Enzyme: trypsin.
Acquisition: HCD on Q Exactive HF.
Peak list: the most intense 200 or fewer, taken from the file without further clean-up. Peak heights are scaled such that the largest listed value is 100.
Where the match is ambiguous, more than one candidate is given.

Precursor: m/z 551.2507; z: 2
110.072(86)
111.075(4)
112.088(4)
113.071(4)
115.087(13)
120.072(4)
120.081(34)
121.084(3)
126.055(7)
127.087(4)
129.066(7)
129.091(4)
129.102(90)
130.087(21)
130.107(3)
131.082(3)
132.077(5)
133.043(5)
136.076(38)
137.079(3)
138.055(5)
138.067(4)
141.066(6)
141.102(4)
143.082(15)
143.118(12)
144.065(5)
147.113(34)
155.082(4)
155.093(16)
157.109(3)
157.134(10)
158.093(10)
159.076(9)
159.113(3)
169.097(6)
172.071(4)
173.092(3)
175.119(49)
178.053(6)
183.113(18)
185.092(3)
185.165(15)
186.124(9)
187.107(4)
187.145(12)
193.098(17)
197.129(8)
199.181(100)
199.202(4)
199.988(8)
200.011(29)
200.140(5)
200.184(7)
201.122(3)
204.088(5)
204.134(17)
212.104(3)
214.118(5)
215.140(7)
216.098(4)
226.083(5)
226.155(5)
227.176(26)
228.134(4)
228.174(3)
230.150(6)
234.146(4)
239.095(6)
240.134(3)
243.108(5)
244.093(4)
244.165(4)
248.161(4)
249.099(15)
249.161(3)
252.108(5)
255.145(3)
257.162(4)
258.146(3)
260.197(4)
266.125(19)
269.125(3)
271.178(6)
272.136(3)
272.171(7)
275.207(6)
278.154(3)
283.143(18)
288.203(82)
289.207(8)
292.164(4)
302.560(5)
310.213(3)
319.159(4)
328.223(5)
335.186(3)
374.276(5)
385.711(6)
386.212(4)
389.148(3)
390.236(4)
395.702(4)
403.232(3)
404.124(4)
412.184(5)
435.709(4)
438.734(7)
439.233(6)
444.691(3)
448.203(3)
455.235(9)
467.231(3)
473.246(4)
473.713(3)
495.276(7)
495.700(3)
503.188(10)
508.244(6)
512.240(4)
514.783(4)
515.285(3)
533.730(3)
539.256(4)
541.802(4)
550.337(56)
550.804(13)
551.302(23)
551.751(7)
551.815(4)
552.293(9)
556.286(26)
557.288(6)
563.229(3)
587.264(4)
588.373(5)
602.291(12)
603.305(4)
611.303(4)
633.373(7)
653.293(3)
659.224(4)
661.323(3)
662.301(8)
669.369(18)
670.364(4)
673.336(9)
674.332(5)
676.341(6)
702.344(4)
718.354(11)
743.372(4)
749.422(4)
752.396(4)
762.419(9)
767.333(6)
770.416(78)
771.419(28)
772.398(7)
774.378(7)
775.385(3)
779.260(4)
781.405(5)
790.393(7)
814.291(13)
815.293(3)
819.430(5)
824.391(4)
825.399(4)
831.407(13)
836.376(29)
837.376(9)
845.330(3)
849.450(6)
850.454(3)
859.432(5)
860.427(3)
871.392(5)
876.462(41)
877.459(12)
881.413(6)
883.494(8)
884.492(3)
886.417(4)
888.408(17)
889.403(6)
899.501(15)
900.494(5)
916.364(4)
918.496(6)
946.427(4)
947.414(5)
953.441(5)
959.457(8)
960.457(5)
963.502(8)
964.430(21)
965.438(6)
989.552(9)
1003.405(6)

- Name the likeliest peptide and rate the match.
  HQC(cam)C(cam)IDLR
Certainty: 99%
Could also be: none close

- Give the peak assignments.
  175.12 y1, 288.20 y2, 403.23 y3, 676.34 y5, 836.38 y6, 964.43 y7, 266.13 b2, 814.29 b6, 157.11 y1-H2O, 158.09 y1-NH3, 271.18 y2-NH3, 946.43 y7-H2O, 947.41 y7-NH3, 473.71 y7-H2O²⁺, 249.10 b2-NH3, 389.15 internal C(cam)ID, 110.07 imm(H), 112.09 imm(R-NH3), 133.04 imm(C(cam)), 111.08 imm(H)+i, 289.21 y2+i, 815.29 b6+i, 837.38 y6+i, 965.44 y7+i

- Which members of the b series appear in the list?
  b2 and b6.